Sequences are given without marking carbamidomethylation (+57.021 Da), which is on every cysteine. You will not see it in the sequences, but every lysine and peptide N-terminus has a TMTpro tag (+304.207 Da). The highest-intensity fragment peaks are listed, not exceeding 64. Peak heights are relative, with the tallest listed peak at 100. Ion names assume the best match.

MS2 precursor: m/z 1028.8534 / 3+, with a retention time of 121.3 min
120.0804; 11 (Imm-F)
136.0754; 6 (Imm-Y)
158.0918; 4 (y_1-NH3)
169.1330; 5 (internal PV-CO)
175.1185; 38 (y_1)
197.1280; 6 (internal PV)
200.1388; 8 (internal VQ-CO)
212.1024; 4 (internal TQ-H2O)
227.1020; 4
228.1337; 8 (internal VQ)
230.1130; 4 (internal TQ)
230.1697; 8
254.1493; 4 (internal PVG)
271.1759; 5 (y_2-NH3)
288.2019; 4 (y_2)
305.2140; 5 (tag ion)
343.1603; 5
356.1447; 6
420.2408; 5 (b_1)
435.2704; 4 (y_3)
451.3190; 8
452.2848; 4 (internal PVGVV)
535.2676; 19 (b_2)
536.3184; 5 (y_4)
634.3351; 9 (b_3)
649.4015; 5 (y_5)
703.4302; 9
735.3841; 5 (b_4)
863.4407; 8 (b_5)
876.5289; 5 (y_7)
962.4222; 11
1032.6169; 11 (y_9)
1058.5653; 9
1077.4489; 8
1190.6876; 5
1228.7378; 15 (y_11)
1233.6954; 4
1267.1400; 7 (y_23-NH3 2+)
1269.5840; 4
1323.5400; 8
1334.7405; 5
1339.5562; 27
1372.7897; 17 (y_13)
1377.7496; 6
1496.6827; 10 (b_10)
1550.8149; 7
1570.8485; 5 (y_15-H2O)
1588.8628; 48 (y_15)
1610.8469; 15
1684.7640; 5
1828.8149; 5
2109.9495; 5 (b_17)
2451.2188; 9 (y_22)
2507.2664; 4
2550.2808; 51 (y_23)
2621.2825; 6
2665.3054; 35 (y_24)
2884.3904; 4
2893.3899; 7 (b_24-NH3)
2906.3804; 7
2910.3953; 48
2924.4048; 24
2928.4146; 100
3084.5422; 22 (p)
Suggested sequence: DDVTQFSYVDSEGSPVGVVQLTFLR plus a sodium ion in place of a proton (+21.982 Da), site not determined
Confidence: 90%
Protein match: Collagen alpha-2(XI) chain (Col11a2, Q64739); Organism: Mus musculus

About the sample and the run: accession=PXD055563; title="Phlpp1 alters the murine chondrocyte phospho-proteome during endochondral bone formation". Source organism: Mus musculus. The sample: material: chondrocytes; extract: total protein (unenriched); fraction: 03. Proteolysis: trypsin. What were the spectra measured on? Orbitrap Fusion Lumos.